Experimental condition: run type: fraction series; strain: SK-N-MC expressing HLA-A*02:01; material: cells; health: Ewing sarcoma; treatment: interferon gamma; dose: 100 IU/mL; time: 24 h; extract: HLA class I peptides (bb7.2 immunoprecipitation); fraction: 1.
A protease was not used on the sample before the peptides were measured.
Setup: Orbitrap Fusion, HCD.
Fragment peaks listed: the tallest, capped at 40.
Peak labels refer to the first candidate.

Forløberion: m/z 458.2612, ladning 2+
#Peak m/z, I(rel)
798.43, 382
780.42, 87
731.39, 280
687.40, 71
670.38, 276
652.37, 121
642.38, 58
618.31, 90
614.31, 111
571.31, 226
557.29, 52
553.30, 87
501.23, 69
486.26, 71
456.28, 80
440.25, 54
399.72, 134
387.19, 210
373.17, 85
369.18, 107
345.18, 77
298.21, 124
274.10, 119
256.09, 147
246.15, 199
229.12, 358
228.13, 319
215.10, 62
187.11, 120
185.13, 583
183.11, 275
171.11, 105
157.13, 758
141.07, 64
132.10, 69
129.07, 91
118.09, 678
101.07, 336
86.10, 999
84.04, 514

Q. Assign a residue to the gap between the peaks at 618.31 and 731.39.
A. It works out to 113.08, which fits leucine or isoleucine (L/I) (residue mass 113.08).

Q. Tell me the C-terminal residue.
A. Valine, symbol V.

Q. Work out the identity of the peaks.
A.
118.09,y1 +V
246.15,y2 +Q
618.31,y6
731.39,y7 +L
185.13,b2 +AL
298.21,b3 +L
456.28,b5 +GT
571.31,b6 +D
670.38,b7 +V
798.43,b8 +Q
228.13,y2-H2O
229.12,y2-NH3
553.30,b6-H2O
652.37,b7-H2O
780.42,b8-H2O
157.13,a2
642.38,a7
171.11,int LG
187.11,int DV-CO
215.10,int DV
256.09,int GTD-H2O
274.10,int GTD
373.17,int GTDV
387.19,int LGTD
84.04,imm. Q-NH3
86.10,imm. L/I
101.07,imm. Q

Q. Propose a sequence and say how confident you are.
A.
* ALLGTDVQV (99%)

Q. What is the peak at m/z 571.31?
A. The peak at m/z 571.31 is assigned to b6, which represents the first 6 residues (ALLGTD), charge 1+.

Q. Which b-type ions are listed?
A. b2, b3, b5, b6, b7 and b8.